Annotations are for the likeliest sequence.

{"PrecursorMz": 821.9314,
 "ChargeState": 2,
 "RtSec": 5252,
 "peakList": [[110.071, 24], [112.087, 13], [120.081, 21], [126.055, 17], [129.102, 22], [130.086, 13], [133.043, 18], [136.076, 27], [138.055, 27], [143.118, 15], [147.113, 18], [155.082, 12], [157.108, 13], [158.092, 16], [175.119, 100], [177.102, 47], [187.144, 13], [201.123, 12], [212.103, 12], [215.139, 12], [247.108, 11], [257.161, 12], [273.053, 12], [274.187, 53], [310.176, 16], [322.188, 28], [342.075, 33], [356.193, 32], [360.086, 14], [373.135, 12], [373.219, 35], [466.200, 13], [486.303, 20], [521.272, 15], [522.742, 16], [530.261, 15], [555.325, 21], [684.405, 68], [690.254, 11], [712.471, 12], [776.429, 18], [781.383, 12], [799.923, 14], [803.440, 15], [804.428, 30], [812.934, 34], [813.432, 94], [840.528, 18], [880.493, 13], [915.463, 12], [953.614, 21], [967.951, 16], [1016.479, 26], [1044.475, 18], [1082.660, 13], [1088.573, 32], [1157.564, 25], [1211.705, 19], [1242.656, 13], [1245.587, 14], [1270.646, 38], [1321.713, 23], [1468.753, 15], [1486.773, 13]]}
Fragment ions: 175.119 -> y1 +R, 373.219 -> y3 +PT, 486.303 -> y4 +L, 712.471 -> y6 +LI, 840.528 -> y7 +Q, 953.614 -> y8 +I, 1082.660 -> y9 +E, 1211.705 -> y10 +E, 684.405 -> y11 2+ +R, 690.254 -> b5, 466.200 -> b7 2+ +IQ, 1044.475 -> b8 +L, 522.742 -> b8 2+, 1157.564 -> b9 +I, 1270.646 -> b10 +L, 1468.753 -> b12 +PT, 157.108 -> y1-H2O, 158.092 -> y1-NH3, 356.193 -> y3-NH3, 133.043 -> a1, 1016.479 -> a8, 1242.656 -> a10, 812.934 -> precursor-H2O 2+, 112.087 -> immonium R-NH3
Ranked matches:
* C[Carbamidomethyl]DREEIQLILPTR [99%]
Modifications: carbamidomethylation on C1
Chemical formula: C69H119N21O23S
Explained intensity: 42%
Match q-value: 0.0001
Source protein: Rod cGMP-specific 3',5'-cyclic phosphodiesterase subunit beta (PDE6B, P23439)
Species: Bos taurus
Residues the ladder does not order: C1-D2, P11-T12

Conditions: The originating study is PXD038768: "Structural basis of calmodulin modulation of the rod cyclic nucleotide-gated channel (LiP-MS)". The material is from Bos taurus. Conditions of this sample: material: rod outer segment membranes. The proteins had been digested by trypsin. How were the spectra acquired? On Orbitrap Exploris 480, using HCD.